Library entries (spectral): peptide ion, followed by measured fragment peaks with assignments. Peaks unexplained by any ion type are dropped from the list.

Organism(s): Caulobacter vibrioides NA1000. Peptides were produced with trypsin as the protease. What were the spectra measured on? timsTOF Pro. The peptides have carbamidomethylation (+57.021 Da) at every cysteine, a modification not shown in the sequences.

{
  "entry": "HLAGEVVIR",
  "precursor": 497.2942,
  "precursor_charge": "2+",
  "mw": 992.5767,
  "m_z": [223.155,251.149,286.137,304.178,322.185,357.175,371.190,379.204,387.272,486.338,508.248,607.327,672.405,706.390,726.411,743.441,856.524,993.584],
  "ab": [1146,1428,253,429,231,464,180,140,120,759,149,195,1951,146,124,10000,3381,5063],
  "label": ["a2","b2","internal GEV","b3-H2O","b3","internal AGEV","internal LAGE","b4","y3","y4","b5","b6","y6","b7","y7-NH3","y7","y8","parent"]
}
P(correct): 99%

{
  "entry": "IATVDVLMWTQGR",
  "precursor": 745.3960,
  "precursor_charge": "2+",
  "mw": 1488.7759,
  "m_z": [268.168,286.174,316.149,328.188,415.221,461.243,482.258,500.271,581.323,599.344,647.324,694.413,778.367,891.451,990.507,1105.543,1305.664],
  "ab": [848,1158,793,739,1377,4595,2434,1945,2333,1975,5122,1027,5552,10000,3438,4370,1096],
  "label": ["b3-H2O","b3","internal TVD","internal DVL","internal TVDV","y4","b5-H2O","b5","b6-H2O","b6","y5","b7-H2O","y6","y7","y8","y9","y11"]
}
P(correct): 99%

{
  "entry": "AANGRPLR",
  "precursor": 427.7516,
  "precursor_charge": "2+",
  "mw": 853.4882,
  "m_z": [271.178,385.255,453.219,470.239,524.330,567.289,581.349,695.395,766.435],
  "ab": [856,9949,1240,1230,1939,1122,7006,10000,3297],
  "label": ["y4 2+","y3","b5-NH3","b5","y4-NH3","b6","y5-NH3","y6-NH3","y7-NH3"]
}
P(correct): 95%

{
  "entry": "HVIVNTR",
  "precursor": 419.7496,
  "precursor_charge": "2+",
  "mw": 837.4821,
  "m_z": [209.139,237.133,259.139,276.165,327.200,332.207,350.218,373.184,390.208,472.251,489.277,602.361,683.418,684.409,701.431,838.491],
  "ab": [476,421,471,198,117,667,378,1086,550,450,2385,10000,163,164,6304,610],
  "label": ["a2","b2","y2-NH3","y2","internal IVN","b3-H2O","b3","y3-NH3","y3","y4-NH3","y4","y5","y6-H2O","y6-NH3","y6","parent"]
}
P(correct): 99%

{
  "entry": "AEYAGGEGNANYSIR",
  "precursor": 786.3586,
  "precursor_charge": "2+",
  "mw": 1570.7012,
  "m_z": [201.084,235.106,288.203,315.130,346.142,364.150,375.234,407.190,421.170,435.187,464.213,474.198,492.210,521.235,531.215,538.297,549.229,560.259,569.268,652.342,660.262,678.272,723.379,735.294,837.416,849.335,877.409,894.442,920.373,1023.486,1080.506,1120.505,1137.527,1197.483,1208.565,1353.609,1371.632,1500.675,1571.707],
  "ab": [324,565,725,421,537,7148,3574,1138,399,2864,843,464,2037,952,322,2834,1744,327,833,3831,615,3264,3550,779,2115,569,512,8804,1199,3167,5259,773,9688,573,8716,2242,10000,667,9102],
  "label": ["b2","internal YA","y2","internal AGGE","b3-H2O","b3","y3","a4","internal EYAG","b4","a5","b5-H2O","b5","a6","b6-H2O","y4","b6","y11-H2O 2+","y11 2+","y5","b7-H2O","b7","y6","b8","y7","b9","y8-NH3","y8","b10","y9","y10","y11-NH3","y11","b12","y12","y13-H2O","y13","y14","parent"]
}
P(correct): 99%

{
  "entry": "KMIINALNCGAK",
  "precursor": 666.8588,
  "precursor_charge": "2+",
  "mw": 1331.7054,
  "m_z": [289.098,299.168,341.214,373.228,532.222,549.240,583.330,657.846,662.337,671.393,733.361,784.466,830.377,847.406,960.498,1073.571,1115.568,1332.712],
  "ab": [235,189,185,1373,318,253,764,223,798,874,1562,306,269,2130,795,269,193,10000],
  "label": ["internal CGA","internal INA","internal IIN","b3","y5-NH3","y5","b5-NH3","parent-H2O 2+","y6","b6","y7","b7","y8-NH3","y8","y9","y10","b10","parent"]
}
P(correct): 99%